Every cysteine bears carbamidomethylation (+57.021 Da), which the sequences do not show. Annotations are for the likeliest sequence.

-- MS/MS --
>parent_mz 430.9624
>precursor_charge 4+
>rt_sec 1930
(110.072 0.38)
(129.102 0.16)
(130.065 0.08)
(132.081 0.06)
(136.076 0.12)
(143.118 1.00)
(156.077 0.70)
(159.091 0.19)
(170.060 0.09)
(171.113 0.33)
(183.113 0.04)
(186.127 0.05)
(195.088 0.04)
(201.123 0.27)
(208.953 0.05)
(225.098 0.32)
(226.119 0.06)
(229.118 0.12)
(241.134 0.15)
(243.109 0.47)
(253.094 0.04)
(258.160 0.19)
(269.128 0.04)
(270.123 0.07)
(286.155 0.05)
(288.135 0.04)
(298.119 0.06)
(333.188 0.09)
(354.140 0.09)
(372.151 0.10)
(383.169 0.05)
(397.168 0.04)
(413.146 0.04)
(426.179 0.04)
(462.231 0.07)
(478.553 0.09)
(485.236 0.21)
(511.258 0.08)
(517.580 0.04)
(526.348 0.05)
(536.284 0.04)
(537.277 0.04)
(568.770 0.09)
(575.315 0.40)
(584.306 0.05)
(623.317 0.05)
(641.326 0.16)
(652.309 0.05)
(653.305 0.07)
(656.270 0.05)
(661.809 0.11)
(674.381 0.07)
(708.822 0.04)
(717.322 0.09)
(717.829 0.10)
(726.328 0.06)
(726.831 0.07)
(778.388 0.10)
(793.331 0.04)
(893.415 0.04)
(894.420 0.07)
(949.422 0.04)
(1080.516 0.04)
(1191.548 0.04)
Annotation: [(110.072, "imm(H)"), (143.118, "a(2)"), (156.077, "y(1)"), (159.091, "imm(W)"), (171.113, "b(2)"), (195.088, "int(HG)"), (201.123, "int(VE-CO)"), (225.098, "y(2)-H2O"), (229.118, "int(VE)"), (243.109, "y(2)"), (253.094, "int(DH)"), (354.140, "y(3)-H2O"), (372.151, "y(3)"), (485.236, "y(4)"), (511.258, "y(9)²⁺"), (517.580, "y(13)³⁺"), (568.770, "y(10)²⁺"), (584.306, "y(5)"), (623.317, "y(6)-H2O"), (641.326, "y(6)"), (661.809, "y(11)²⁺"), (717.322, "y(12)-H2O²⁺"), (717.829, "y(12)-H2O²⁺ 13C"), (726.328, "y(12)²⁺"), (726.831, "y(12)²⁺ 13C"), (778.388, "y(7)"), (893.415, "y(8)"), (1080.516, "b(9)")]
Top candidate: VAVEWDKDHGVLESH
Confidence in the match: near certain
Modifications: none | Molecular formula: C76H113N21O25 | Taxon: Homo sapiens | Observed mass: 1719.820 Da

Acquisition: Taxon: Homo sapiens. How were the ions fragmented? By HCD.